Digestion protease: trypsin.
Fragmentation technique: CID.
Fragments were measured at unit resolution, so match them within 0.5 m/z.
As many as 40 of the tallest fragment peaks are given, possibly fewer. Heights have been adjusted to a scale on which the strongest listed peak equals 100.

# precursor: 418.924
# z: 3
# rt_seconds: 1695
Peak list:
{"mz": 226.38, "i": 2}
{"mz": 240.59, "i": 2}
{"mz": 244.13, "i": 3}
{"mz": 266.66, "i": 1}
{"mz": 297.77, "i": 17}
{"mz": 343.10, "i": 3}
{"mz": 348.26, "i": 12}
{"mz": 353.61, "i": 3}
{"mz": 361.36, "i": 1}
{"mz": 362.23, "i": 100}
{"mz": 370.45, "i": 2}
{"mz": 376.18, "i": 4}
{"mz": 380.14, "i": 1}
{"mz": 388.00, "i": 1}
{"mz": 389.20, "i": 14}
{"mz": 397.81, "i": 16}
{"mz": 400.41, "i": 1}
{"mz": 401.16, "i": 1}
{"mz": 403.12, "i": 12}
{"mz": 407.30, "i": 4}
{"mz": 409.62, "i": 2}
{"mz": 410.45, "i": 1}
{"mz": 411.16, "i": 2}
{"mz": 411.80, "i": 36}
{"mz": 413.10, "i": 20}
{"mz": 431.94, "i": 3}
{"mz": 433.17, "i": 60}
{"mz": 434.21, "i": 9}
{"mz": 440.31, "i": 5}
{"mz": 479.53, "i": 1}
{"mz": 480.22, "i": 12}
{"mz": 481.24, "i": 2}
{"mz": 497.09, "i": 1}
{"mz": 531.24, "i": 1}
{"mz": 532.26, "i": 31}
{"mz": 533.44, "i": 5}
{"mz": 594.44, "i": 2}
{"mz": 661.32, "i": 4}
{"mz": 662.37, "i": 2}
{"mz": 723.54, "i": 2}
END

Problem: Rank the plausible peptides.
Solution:
* [+229.1629]-LHNEVGK[+229.1629] (99%)

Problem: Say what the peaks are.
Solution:
297.77 → b(3)(2+)
343.10 → b(1)
362.23 → b(4)(2+)
376.18 → y(1)
403.12 → b(5)-17(2+) or b(5)-18(2+)
411.80 → b(5)(2+)
413.10 → p-18(3+)
433.17 → y(2)
434.21 → y(2) isotope
440.31 → b(6)(2+)
480.22 → b(2)
481.24 → b(2) isotope
532.26 → y(3)
533.44 → y(3) isotope
661.32 → y(4)
662.37 → y(4) isotope